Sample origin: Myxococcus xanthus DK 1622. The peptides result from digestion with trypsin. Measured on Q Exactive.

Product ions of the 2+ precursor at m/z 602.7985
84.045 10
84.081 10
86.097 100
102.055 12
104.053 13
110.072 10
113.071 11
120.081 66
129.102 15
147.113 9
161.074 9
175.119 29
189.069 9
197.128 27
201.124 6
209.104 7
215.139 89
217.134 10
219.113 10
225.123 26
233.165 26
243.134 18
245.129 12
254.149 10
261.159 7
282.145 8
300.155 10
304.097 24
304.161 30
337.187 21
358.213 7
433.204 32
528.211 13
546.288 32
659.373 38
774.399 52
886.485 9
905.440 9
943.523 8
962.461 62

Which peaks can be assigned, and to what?
y1 at 175.119; y2 at 304.161; y3 at 433.204; y4 at 546.288; y5 at 659.373; y6 at 774.399; y7 at 905.440; y8 at 962.461; b2 at 243.134; b3 at 300.155; b2-H2O at 225.123; b3-H2O at 282.145; b5-H2O at 528.211; a1 at 102.055; a2 at 215.139; internal GM-CO at 161.074; internal GM at 189.069; internal GMD at 304.097; imm E-H2O at 84.045; imm L/I at 86.097; imm M at 104.053

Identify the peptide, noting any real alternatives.
ELGMDLIEER (confidence 0.99)

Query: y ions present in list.
y1, y2, y3, y4, y5, y6, y7 and y8.